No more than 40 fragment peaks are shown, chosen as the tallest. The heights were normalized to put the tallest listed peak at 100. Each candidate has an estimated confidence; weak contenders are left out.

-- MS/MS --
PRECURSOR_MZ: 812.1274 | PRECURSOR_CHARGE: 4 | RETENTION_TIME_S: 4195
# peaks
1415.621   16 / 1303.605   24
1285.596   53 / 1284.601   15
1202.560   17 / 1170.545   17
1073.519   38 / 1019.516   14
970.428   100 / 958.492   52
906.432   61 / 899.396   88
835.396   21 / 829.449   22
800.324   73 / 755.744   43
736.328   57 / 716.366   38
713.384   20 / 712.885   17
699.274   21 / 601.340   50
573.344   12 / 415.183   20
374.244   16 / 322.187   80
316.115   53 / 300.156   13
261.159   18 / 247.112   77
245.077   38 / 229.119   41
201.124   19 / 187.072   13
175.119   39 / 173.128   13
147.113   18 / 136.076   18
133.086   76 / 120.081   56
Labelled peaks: 970.428 (y8); 899.396 (y7); 322.187 (y2); 800.324 (y6); 906.432 (y8-CH4SO); 736.328 (y6-CH4SO); 120.081 (F immonium); 316.115 (int. DAE); 1285.596 (b11-H2O); 958.492 (b8); 601.340 (b5); 229.119 (int. DL); 175.119 (y1); 716.366 (b6); 245.077 (int. ED); 1073.519 (b9); 1303.605 (b11); 829.449 (b7); 835.396 (y7-CH4SO); 699.274 (y5); 415.183 (int. DAEV); 201.124 (int. SL); 1202.560 (b10); 1170.545 (y10); 1415.621 (y12); 1019.516 (y9-CH4SO); 173.128 (int. SL-CO); 300.156 (int. IDA); 187.072 (int. DA); 573.344 (a5)
Rank 1: KMDLIDLEDETIDAEVMNSLAVTM[+15.9949]DDFR
Confidence: firm, 99%
Modifications: oxidation on M24 | Theoretical neutral mass: 3244.4825 Da | Precursor error: -0.6 ppm | Bonds covered: 15 of 27 | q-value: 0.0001 | Measured neutral mass: 3244.480 Da

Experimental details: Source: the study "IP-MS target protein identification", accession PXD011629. The sample: material: SDS-PAGE gel band of immunoprecipitate; treatment: immunoprecipitation with monoclonal antibody; extract: antibody pull-down, in-gel digest. Proteolysis was carried out with trypsin. MS2 fragmentation method: HCD.